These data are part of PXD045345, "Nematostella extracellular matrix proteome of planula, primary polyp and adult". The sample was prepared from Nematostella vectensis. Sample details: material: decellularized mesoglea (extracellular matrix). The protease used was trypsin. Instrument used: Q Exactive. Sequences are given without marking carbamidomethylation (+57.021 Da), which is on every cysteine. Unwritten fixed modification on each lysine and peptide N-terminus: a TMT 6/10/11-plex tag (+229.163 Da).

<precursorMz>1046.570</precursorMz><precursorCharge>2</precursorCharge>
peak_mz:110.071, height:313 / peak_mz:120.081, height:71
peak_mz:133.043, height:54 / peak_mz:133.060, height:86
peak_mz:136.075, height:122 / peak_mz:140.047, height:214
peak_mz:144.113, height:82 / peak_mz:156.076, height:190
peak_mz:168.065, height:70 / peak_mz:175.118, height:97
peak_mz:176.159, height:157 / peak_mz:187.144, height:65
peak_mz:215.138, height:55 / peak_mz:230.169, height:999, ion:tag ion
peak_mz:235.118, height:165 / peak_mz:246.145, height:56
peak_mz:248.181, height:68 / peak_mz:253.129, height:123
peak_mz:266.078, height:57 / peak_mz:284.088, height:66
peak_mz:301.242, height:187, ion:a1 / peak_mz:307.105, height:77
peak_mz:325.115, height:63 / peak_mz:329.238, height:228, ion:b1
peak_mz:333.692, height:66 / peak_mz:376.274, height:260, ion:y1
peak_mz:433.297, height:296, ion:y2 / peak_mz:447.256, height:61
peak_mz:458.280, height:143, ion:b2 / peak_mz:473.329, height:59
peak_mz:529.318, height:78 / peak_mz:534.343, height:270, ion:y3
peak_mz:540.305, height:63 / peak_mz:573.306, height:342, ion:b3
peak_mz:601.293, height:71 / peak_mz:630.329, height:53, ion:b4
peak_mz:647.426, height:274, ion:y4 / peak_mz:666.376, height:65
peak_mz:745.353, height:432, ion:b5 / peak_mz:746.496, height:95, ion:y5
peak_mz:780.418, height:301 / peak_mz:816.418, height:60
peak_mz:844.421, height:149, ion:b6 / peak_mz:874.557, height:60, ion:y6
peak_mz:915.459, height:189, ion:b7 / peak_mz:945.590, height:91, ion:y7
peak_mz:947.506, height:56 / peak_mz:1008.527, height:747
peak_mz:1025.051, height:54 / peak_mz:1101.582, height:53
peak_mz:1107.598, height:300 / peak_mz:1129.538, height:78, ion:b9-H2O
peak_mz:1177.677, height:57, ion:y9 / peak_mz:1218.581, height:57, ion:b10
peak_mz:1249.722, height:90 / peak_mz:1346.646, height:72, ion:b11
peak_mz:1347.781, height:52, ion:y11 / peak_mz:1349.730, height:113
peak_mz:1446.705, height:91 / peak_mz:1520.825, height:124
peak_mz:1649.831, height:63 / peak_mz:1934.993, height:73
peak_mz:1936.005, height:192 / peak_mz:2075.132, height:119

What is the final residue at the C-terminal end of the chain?
Lysine, K.

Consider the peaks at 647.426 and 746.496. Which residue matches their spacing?
The separation is 99.070, consistent with valine (V) at residue mass 99.068.

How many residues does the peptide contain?
Number of residues: 16.

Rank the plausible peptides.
{"VEDGDVAMTAQVLTGK": "very strong"}